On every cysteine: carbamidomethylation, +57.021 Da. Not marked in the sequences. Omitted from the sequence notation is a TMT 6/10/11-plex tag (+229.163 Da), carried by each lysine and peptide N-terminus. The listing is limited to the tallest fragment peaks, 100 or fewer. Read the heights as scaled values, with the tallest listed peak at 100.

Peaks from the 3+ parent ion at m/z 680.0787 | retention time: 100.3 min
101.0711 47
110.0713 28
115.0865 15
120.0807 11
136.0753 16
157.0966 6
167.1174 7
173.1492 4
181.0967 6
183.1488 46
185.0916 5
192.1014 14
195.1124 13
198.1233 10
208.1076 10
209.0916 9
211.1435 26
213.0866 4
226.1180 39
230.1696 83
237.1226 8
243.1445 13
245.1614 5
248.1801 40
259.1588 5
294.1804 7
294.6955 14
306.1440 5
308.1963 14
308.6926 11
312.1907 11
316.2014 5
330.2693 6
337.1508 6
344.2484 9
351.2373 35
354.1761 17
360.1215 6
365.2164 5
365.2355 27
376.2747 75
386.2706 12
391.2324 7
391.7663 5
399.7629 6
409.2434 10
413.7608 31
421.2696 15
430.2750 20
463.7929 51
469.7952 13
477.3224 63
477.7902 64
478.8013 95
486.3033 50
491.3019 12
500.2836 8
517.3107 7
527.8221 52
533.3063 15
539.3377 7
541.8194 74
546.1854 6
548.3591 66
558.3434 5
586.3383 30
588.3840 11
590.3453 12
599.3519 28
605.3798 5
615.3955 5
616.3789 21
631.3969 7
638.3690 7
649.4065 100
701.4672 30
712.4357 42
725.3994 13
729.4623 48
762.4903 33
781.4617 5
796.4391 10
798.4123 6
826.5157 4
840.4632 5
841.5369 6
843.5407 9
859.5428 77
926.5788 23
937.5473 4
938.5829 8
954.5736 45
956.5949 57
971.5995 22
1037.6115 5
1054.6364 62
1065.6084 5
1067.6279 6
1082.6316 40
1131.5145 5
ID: RMVIPQQPPLTATK, secure
Mods: only the fixed ones; Theoretical neutral mass: 2037.2174 Da; Precursor mass error: -1.6 ppm; Bonds covered: 13 of 13; Source protein: Lipoma-preferred partner homolog (Lpp, Q8BFW7); Protein's organism: Mus musculus; Precursor neutral mass: 2037.214 Da; Order not fixed by the main ion series: none
Peak labels: 101.0711 is Imm-Q, 167.1174 is int. PP-CO, 183.1488 is int. IP-CO, 195.1124 is int. PP, 198.1233 is int. PQ-CO, 211.1435 is int. IP, 226.1180 is int. PQ, 230.1696 is whole tag, 259.1588 is b2++, 294.1804 is int. PLT-H2O, 308.1963 is int. PPL, 308.6926 is b3++, 312.1907 is int. PLT, 316.2014 is y4-H2O++, 354.1761 is int. PQQ, 365.2355 is b4++, 376.2747 is y1, 386.2706 is b1, 409.2434 is int. PPLT, 413.7608 is b5++, 421.2696 is y6-H2O++, 430.2750 is y6++, 469.7952 is y7-H2O++, 477.3224 is y2, 477.7902 is b6++, 478.8013 is y7++, 500.2836 is b2-NH3, 517.3107 is b2, 533.3063 is b7-NH3++, 541.8194 is b7++, 548.3591 is y3, 588.3840 is a3, 590.3453 is b8++, 599.3519 is b3-NH3, 616.3789 is b3, 631.3969 is y4-H2O, 649.4065 is y4, 701.4672 is a4, 712.4357 is b4-NH3, 729.4623 is b4, 762.4903 is y5, 781.4617 is b12++, 826.5157 is b5, 841.5369 is y6-H2O, 859.5428 is y6, 926.5788 is a6, 937.5473 is b6-NH3, 938.5829 is y7-H2O, 954.5736 is b6, 956.5949 is y7, 1054.6364 is a7, 1065.6084 is b7-NH3, 1067.6279 is y8-NH3, 1082.6316 is b7

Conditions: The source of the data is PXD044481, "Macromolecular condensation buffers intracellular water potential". Organism: Mus musculus. Sample details: material: primary lung fibroblasts; tmt channels: control, hypoosmotic, hyperosmotic, low temperature, high temperature (duplicates) mixed in one run. The digesting enzyme was trypsin. The fragmentation method was HCD, and the measurements were made on Q Exactive.